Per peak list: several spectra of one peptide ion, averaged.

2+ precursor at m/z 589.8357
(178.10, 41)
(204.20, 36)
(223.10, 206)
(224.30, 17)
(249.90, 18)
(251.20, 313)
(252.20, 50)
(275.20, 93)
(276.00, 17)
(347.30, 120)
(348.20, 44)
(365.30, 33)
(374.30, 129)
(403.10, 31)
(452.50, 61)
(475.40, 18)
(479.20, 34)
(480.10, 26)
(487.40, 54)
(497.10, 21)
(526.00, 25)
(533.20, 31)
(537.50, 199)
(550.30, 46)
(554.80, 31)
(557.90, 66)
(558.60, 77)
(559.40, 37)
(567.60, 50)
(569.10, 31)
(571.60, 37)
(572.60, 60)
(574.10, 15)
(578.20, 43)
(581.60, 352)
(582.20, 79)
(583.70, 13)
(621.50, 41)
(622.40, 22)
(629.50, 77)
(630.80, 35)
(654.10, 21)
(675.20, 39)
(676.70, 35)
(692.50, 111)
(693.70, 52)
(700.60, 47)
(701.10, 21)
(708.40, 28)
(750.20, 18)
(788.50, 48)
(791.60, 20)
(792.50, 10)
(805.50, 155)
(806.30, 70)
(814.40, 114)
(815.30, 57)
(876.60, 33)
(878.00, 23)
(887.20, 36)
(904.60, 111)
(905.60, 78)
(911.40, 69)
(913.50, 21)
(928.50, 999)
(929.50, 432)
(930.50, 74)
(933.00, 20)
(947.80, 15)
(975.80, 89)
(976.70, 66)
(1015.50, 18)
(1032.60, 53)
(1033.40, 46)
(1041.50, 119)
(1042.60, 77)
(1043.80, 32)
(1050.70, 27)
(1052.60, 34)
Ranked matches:
1) HINNAAAIVAGK - near certain, 99%
Calculated monoisotopic mass: 1177.6568 Da
Matched intensity: 62%
Organism: Escherichia coli
Residues the ladder does not order: none
Peak labels:
mz,ion
204.20,y2+
275.20,y3+
374.30,y4+
487.40,y5+
629.50,y7+
700.60,y8+
814.40,y9+
928.50,y10+
1041.50,y11+
251.20,b2+
365.30,b3+
479.20,b4+
550.30,b5+
621.50,b6+
692.50,b7+
805.50,b8+
904.60,b9+
975.80,b10+
1032.60,b11+
347.30,b3-H2O+
533.20,b5-NH3+
788.50,b8-NH3+
223.10,a2+
815.30,y9+ iso1
905.60,b9+ iso1
929.50,y10+ iso1
976.70,b10+ iso1
1042.60,y11+ iso1

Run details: Species sampled: Escherichia coli. Peptides were fragmented with CID. Fragment masses are of low resolution, good to about 0.5 m/z.